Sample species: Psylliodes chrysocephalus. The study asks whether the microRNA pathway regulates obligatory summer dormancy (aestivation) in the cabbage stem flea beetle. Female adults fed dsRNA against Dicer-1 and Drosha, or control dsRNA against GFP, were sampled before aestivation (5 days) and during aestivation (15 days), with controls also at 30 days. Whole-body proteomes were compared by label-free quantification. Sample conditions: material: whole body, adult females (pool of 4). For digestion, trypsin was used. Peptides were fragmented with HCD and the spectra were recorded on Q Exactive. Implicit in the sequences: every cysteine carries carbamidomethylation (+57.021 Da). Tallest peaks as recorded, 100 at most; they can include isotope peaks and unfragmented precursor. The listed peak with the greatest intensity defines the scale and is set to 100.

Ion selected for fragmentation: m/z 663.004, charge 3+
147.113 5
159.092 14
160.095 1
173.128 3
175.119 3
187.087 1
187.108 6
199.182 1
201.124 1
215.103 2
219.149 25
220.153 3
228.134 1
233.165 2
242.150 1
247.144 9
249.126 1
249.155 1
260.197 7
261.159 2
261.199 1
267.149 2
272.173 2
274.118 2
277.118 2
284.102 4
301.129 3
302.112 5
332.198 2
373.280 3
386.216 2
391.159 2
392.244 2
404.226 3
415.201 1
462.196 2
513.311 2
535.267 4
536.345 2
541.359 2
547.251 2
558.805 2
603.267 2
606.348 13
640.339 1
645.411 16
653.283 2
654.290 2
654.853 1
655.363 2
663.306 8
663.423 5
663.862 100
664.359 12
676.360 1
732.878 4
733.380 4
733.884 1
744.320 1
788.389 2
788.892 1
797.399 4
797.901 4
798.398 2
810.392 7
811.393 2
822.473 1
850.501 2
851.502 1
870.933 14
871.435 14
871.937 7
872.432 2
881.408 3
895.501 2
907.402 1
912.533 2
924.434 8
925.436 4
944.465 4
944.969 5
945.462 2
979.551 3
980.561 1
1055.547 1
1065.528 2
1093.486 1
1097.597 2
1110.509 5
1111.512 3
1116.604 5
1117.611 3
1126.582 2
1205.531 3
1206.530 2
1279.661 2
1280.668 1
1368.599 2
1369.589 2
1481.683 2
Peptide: VFFENAYHETNVYLLK
Chance of being right: 99%
Could also be: none
Modified residues: none; Elemental formula: C95H135N21O26; Backbone bonds with an ion: 12 of 15; From protein: 5-oxoprolinase (PSYICH_LOCUS11104, A0A9P0D7I7); Precursor neutral mass: 1985.990 Da; Order taken from the database: N5-A6, T10-V12
Peak identities:
147.11 y1
219.15 a2
220.15 a2+i
247.14 b2
260.20 y2
261.20 y2+i
373.28 y3
391.16 internal FEN
462.20 internal FENA
536.35 y4
558.81 y9^2
640.34 y10^2
732.88 y12^2
733.38 y12^2+i
733.88 y12^2+2i
788.39 y13-18^2
788.89 y13-18^2+i
797.40 y13^2
797.90 y13^2+i
798.40 y13^2+2i
850.50 y7
851.50 y7+i
870.93 y14^2
871.44 y14^2+i
871.94 y14^2+2i
872.43 y14^2+3i
944.47 y15^2
944.97 y15^2+i
945.46 y15^2+2i
979.55 y8
980.56 y8+i
1116.60 y9
1117.61 y9+i
1279.66 y10
1280.67 y10+i